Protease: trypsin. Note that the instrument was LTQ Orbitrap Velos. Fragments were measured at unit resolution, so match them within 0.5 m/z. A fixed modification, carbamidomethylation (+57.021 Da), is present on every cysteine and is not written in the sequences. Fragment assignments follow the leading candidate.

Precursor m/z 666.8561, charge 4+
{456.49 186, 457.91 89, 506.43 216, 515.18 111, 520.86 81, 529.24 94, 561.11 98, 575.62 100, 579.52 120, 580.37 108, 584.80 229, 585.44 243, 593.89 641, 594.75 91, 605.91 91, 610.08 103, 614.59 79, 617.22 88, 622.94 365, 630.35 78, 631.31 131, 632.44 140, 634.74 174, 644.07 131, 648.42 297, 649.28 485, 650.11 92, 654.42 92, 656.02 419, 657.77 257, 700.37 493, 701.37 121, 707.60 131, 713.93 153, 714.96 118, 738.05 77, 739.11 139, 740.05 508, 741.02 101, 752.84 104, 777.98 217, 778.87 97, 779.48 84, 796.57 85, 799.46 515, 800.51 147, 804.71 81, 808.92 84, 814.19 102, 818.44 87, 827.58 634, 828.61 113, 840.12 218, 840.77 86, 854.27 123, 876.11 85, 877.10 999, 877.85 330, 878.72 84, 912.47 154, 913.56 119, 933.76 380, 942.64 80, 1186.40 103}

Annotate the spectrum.
y9 2+ 506.43
b9 2+ 529.24
y5 585.44
b10 2+ 593.89
y6 700.37
y6 M+1 701.37
y14 2+ 740.05
b14 2+ 777.98
y7 799.46
y7 M+1 800.51
y15 2+ 804.71
b15 2+ 827.58
y16 2+ 854.27
b16 2+ 877.10
y8 912.47
b17 2+ 933.76
b10 1186.40

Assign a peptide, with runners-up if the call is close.
DYIDHVSQVEPVDGVVLVDPELVK, probability 0.90

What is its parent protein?
S-arrestin (Sag, P15887), residues 31 to 54; number of other genes with the same peptide: 1.

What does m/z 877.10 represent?
The peak at m/z 877.10 is b16 2+: the first 16 residues (DYIDHVSQVEPVDGVV), charge 2+.

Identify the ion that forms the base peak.
It is b16 2+ at m/z 877.10: the first 16 residues (DYIDHVSQVEPVDGVV), charge 2+.